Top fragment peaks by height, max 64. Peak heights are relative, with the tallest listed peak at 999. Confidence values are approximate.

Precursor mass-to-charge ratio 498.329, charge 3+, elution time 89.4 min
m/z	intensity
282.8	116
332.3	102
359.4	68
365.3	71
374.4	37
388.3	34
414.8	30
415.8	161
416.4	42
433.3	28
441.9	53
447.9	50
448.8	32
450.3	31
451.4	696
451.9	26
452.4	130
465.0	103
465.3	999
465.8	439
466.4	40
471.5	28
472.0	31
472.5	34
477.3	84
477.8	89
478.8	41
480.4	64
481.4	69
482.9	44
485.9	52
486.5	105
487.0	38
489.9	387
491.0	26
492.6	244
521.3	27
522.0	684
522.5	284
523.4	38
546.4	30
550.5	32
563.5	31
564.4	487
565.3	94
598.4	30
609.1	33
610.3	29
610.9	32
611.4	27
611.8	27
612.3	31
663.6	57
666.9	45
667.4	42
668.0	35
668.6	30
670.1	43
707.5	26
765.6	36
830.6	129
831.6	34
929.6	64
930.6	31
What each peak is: 451.4 is y1 | 564.4 is y2 | 282.8 is y2^2 | 663.6 is y3 | 332.3 is y3^2 | 485.9 is y6^2 | 830.6 is b5 | 415.8 is b5^2 | 929.6 is b6 | 465.3 is b6^2 | 546.4 is y2-H2O | 492.6 is parent-H2O^3 | 565.3 is y2 13C | 831.6 is b5 13C | 930.6 is b6 13C
Suggested sequence: [TMTpro]-FAPPLVIK[TMTpro] (prob. 99%)
Mods: a TMTpro tag on the N-terminus and a TMTpro tag on K8 | Chemical formula: C61[13C]14H123N11[15N]4O15 | Monoisotopic mass: 1491.9674 Da | Intensity explained: 46% | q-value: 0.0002 | Protein match: Ornithine aminotransferase, mitochondrial (OAT, P04181) | Taxon: Homo sapiens

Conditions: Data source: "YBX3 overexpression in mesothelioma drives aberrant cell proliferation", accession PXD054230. The biological material was derived from Homo sapiens. Sample details: material: cultured cells; extract: OOPS interface (RNA-bound proteins); mixed conditions: mesothelioma patient-derived cell lines 7T, 8T, 13T and healthy primary control cells. The protease used was trypsin. Instrument: Orbitrap Fusion Lumos; fragmentation: CID. Fragment masses are of low resolution, good to about 0.5 m/z.